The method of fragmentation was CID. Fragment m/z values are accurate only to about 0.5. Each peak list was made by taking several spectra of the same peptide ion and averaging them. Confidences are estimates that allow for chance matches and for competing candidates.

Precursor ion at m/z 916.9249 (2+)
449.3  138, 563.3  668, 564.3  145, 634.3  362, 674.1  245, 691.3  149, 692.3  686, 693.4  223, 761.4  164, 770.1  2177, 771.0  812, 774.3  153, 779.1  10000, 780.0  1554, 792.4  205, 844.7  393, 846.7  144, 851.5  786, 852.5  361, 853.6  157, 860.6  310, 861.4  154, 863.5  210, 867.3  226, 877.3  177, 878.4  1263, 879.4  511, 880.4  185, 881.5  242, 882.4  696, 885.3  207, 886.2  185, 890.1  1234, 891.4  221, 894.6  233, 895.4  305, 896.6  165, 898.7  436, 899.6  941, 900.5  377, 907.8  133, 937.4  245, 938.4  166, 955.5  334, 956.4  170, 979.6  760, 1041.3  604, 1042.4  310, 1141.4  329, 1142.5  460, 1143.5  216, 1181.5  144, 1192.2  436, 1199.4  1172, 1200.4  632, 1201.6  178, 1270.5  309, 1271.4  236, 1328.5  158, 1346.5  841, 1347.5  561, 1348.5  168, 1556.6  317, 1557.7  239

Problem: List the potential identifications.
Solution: IYPIFGTYWENC[Carbamidomethyl]NR (confidence 99%)

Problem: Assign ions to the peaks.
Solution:
563.3 y4
564.3 y4 13C
634.3 b5
692.3 y5
693.4 y5 13C
770.1 y12-H2O 2+
779.1 y12 2+
792.4 b7
878.4 y6
879.4 y6 13C
937.4 b8-H2O
938.4 b8-H2O 13C
955.5 b8
956.4 b8 13C
1041.3 y7
1042.4 y7 13C
1141.4 b9
1142.5 y8
1143.5 y8 13C
1199.4 y9
1200.4 y9 13C
1270.5 b10
1271.4 b10 13C
1346.5 y10
1347.5 y10 13C
1556.6 y12
1557.7 y12 13C

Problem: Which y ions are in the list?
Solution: y4, y5, y6, y7, y8, y9, y10 and y12.

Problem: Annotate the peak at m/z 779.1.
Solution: m/z 779.1 = y12 2+; the last 12 residues (PIFGTYWENCNR), charge 2+.

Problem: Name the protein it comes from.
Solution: Tubulointerstitial nephritis antigen-like (Tinagl1, Q9EQT5), residues 110 to 123.

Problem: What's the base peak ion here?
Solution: The ion y12 2+ accounts for m/z 779.1: the last 12 residues (PIFGTYWENCNR), charge 2+.